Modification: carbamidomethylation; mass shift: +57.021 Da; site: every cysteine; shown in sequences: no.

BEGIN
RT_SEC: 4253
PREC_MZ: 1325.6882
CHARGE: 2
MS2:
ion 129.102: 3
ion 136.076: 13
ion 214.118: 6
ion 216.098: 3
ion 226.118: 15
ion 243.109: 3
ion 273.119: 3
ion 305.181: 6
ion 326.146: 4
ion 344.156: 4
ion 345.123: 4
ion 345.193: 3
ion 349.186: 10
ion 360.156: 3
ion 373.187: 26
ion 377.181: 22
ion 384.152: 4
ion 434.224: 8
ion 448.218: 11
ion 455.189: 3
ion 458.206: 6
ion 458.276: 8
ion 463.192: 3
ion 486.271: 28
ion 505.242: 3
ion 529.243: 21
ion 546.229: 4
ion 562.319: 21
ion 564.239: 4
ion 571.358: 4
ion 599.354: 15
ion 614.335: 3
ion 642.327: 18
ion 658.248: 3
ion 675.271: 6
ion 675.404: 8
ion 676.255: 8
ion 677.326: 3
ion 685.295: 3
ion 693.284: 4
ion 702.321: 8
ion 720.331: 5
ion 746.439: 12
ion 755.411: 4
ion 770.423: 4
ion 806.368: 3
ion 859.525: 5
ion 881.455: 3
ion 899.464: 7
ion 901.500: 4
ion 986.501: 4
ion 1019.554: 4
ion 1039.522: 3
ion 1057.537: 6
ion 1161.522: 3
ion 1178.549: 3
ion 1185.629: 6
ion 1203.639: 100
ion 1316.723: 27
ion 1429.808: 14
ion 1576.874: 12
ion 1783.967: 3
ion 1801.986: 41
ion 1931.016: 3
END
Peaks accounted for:
m/z 129.102: a1+
m/z 136.076: imm(Y)
m/z 214.118: b2+
m/z 216.098: internal NT
m/z 226.118: internal PQ
m/z 243.109: internal AGN
m/z 273.119: internal GNT
m/z 305.181: y3+
m/z 344.156: internal AGNT
m/z 345.123: internal PSC
m/z 349.186: a3+
m/z 373.187: internal PQF
m/z 377.181: b3+
m/z 434.224: y4+
m/z 448.218: b4+
m/z 458.206: internal IPSC
m/z 486.271: internal PQFI
m/z 505.242: b5+
m/z 529.243: internal PSCIA
m/z 562.319: y5+
m/z 599.354: internal PQFII
m/z 642.327: internal PSCIAI
m/z 675.404: y6+
m/z 702.321: b7-H2O+
m/z 720.331: b7+
m/z 746.439: y7+
m/z 859.525: y8+
m/z 901.500: y16++
m/z 1019.554: y9+
m/z 1185.629: y11-H2O+
m/z 1203.639: y11+
m/z 1316.723: y12+
m/z 1429.808: y13+
m/z 1576.874: y14+
m/z 1783.967: y16-H2O+
m/z 1801.986: y16+
m/z 1931.016: y17+
ID: [+43.0058]-LGYAGNTEPQFIIPSCIAIKESAK
Confidence: 99%
PTMs: carbamylation on the N-terminus | Precursor mass error: +5.5 ppm | Bond coverage: 17 of 23 | Organism: Homo sapiens | Residues the ladder does not order: L1-G2, N6-T7, P9-Q10, P14-S15, S22-K24

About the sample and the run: Species: Homo sapiens. Experimental condition: clinical group: histologically normal; time: adult; material: natural killer cells; extract: basic reversed-phase peptide fractionation; method: basic reversed-phase fractionation, LTQ Orbitrap Elite; fraction: 22. Proteins were proteolysed with trypsin. These are HCD spectra.